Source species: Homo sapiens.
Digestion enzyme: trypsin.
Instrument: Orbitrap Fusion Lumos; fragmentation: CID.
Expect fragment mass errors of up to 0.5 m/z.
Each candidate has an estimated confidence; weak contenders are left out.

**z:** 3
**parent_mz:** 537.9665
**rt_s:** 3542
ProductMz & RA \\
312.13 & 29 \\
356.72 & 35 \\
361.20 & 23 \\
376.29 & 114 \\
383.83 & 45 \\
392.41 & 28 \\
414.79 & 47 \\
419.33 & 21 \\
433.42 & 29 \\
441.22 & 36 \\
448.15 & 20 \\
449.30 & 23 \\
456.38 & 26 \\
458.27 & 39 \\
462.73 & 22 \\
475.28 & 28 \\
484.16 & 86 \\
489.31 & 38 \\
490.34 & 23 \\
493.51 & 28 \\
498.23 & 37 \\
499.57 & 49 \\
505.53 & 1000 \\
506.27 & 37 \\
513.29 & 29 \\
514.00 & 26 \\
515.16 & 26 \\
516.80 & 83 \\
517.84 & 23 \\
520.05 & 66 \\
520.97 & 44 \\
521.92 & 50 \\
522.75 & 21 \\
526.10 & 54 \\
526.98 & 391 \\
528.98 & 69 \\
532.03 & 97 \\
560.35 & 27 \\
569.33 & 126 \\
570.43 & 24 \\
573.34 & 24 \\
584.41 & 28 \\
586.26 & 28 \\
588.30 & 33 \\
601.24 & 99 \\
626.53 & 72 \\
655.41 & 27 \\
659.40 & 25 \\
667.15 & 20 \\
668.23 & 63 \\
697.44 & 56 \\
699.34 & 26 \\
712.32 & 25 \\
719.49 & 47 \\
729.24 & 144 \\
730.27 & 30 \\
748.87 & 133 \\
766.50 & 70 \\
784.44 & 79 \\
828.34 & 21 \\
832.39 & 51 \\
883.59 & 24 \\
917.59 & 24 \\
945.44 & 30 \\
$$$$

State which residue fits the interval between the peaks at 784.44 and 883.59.
A difference of 99.15 is observed; it matches valine (V), residue mass 99.07.

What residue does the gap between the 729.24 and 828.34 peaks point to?
A difference of 99.10 is observed; it matches valine (V), residue mass 99.07.

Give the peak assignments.
ion	m/z
y2	312.13
y3	441.22
b2	456.38
p-H2O+++	532.03
b3	569.33
b3 13C	570.43
y4	601.24
b5	697.44
y5	729.24
y5 13C	730.27
b6	784.44
y6	828.34
b7	883.59

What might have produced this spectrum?
(tmt)-LLLGASVQC(cam)EHR, 99%